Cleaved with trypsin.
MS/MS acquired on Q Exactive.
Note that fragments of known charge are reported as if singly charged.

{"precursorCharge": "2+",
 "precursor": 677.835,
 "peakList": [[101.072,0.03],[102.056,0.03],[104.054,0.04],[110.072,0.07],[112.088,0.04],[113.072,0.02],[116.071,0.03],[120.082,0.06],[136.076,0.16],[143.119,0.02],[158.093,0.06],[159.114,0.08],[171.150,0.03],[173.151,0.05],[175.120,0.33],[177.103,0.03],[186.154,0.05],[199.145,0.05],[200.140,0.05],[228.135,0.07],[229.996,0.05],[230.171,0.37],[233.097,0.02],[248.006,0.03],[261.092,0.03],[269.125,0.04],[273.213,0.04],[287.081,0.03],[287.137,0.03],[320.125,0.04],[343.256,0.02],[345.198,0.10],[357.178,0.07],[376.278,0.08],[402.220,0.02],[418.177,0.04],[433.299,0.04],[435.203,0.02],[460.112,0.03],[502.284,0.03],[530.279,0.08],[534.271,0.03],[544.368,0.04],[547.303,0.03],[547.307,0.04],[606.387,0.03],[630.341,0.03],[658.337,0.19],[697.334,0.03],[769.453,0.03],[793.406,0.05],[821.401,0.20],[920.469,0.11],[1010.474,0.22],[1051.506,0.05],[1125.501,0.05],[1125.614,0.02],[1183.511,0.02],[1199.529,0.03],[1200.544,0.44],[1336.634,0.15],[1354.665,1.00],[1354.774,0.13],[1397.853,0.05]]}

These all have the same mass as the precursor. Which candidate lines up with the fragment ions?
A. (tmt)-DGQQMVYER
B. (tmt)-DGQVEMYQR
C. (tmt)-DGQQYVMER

Best fit: C
Matched b and y ions: 8 for A, 5 for B and 12 for C.

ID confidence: high
Assigned peaks: 101.072 imm(Q), 102.056 imm(E), 104.054 imm(M), 112.088 imm(R-NH3), 136.076 imm(Y), 158.093 y1-NH3, 175.120 y1, 230.171 tag ion, 287.137 y2-NH3, 345.198 b1, 402.220 b2, 418.177 y3-NH3, 435.203 y3, 502.284 a3, 530.279 b3, 534.271 y4, 630.341 a4, 658.337 b4, 697.334 y5, 793.406 a5, 821.401 b5, 920.469 b6, 1010.474 y8, 1051.506 b7, 1354.665 precursor